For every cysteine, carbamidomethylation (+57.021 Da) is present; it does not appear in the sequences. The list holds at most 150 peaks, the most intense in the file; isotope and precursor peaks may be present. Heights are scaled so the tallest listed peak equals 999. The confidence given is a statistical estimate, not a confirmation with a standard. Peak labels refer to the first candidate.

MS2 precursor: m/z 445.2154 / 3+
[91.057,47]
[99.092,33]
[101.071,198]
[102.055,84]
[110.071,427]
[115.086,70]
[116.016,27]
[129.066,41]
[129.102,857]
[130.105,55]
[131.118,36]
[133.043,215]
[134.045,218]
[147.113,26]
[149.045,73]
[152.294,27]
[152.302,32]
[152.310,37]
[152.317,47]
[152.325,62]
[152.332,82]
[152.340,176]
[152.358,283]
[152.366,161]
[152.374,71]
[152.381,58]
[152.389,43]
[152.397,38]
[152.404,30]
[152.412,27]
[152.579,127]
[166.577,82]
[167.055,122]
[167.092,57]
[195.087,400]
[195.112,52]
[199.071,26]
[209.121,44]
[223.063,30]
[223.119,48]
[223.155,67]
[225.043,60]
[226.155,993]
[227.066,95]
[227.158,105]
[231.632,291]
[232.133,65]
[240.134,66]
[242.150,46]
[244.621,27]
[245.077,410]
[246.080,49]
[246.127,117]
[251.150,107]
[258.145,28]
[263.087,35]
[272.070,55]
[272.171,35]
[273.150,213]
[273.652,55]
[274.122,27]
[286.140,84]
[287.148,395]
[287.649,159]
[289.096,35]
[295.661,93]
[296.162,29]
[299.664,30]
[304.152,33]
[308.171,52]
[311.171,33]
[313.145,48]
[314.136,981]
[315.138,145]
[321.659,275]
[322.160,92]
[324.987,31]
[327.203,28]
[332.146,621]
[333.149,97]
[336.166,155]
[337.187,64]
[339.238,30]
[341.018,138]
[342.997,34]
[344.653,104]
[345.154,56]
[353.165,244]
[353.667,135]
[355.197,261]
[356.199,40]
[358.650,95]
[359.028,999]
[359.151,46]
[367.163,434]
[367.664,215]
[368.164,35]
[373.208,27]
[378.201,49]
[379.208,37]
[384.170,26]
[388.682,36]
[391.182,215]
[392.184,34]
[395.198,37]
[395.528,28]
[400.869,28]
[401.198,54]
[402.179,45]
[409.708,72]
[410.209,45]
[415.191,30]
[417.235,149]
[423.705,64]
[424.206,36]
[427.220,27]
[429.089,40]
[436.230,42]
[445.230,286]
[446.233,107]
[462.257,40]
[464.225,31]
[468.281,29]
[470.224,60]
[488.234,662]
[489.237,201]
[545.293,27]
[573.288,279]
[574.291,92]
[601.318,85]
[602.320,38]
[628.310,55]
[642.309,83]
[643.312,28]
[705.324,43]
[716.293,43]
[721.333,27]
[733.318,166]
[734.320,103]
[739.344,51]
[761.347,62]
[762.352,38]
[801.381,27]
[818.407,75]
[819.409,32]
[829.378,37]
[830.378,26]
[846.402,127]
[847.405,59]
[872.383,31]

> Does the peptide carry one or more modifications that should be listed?
No reportable modification.

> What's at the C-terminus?
D = aspartate.

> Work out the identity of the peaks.
134.045 [y1] | 263.087 [y2] | 391.182 [y3] | 488.234 [y4] | 244.621 [y4^2+] | 601.318 [y5] | 761.347 [y6] | 195.087 [b2] | 332.146 [b3] | 166.577 [b3^2+] | 223.119 [b4^2+] | 573.288 [b5] | 287.148 [b5^2+] | 733.318 [b6] | 367.163 [b6^2+] | 846.402 [b7] | 423.705 [b7^2+] | 245.077 [y2-H2O] | 470.224 [y4-H2O] | 872.383 [y7-NH3] | 314.136 [b3-H2O] | 427.220 [b4-H2O] | 716.293 [b6-NH3] | 358.650 [b6-NH3^2+] | 829.378 [b7-NH3] | 415.191 [b7-NH3^2+] | 167.092 [a2] | 304.152 [a3] | 545.293 [a5] | 705.324 [a6] | 818.407 [a7] | 223.155 [HL-CO internal] | 226.155 [PK internal] | 240.134 [KE-H2O internal] | 242.150 [LQ internal] | 246.127 [CL-CO internal] | 251.150 [HL internal] | 258.145 [KE internal] | 274.122 [CL internal] | 289.096 [QC internal] | 308.171 [GHL internal] | 337.187 [PKE-H2O internal] | 339.238 [LPK internal] | 355.197 [PKE internal] | 379.208 [HLQ internal] | 402.179 [LQC internal] | 436.230 [GHLQ internal] | 468.281 [LPKE internal] | 101.071 [imm(Q)] | 102.055 [imm(E)] | 110.071 [imm(H)] | 133.043 [imm(C(cam))] | 227.158 [PK internal isotope] | 246.080 [y2-H2O isotope] | 287.649 [b5^2+ isotope] | 315.138 [b3-H2O isotope] | 333.149 [b3 isotope] | 356.199 [PKE internal isotope] | 359.151 [b6-NH3^2+ isotope] | 367.664 [b6^2+ isotope] | 368.164 [b6^2+ 2nd isotope] | 392.184 [y3 isotope] | 424.206 [b7^2+ isotope] | 489.237 [y4 isotope] | 574.291 [b5 isotope] | 602.320 [y5 isotope] | 734.320 [b6 isotope] | 762.352 [y6 isotope] | 819.409 [a7 isotope] | 830.378 [b7-NH3 isotope] | 847.405 [b7 isotope]

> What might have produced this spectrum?
HGHLQCLPKED
Estimated confidence: firm
Could also be: n/a

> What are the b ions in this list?
b2, b3, b4, b5, b6 and b7.

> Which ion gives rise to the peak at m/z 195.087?
That's b2 at m/z 195.087, in other words the first 2 residues (HG), charge 1+.